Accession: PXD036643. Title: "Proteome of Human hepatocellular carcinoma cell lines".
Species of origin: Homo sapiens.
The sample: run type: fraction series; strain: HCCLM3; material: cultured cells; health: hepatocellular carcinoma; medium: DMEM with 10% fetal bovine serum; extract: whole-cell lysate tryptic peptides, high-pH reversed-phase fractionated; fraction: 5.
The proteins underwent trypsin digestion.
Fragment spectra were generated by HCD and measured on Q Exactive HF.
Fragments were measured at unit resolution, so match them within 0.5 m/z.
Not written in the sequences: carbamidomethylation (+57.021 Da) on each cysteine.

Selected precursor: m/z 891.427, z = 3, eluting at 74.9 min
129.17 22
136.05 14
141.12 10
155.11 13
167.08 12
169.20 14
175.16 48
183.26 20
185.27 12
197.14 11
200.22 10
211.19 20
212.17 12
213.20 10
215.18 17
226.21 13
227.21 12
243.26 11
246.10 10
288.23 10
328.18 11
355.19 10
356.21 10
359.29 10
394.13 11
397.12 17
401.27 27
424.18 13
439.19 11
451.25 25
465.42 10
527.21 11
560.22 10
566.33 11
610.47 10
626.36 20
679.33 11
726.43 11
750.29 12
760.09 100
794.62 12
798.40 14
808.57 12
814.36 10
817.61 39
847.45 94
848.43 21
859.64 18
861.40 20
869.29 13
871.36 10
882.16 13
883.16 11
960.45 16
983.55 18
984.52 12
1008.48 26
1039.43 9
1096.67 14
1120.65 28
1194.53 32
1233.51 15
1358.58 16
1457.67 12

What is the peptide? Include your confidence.
EIGDCAPAPGAPSTDLCLPALDYLR, firm

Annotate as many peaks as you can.
760.09	y13-H2O^2
847.45	y7
175.16	y1
817.61	y14^2
1120.65	y9
451.25	y3
848.43	y7 M+1
397.12	b4-H2O
215.18	a2
960.45	y8
1233.51	y10
136.05	immonium Y
424.18	y7^2
750.29	y6
808.57	y14-H2O^2
566.33	y4
243.26	b2
679.33	y5
814.36	b8
288.23	y2
1039.43	b11

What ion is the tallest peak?
It is y13-H2O^2 at m/z 760.09: the last 13 residues (STDLCLPALDYLR), charge 2+ after loss of water.

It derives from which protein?
Brefeldin A-inhibited guanine nucleotide-exchange protein 3 (ARFGEF3, Q5TH69), residues 1372 to 1396.

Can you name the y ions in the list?
y1, y2, y3, y4, y5, y6, y7, y8, y9, y10 and y14.

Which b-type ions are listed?
b2, b8 and b11.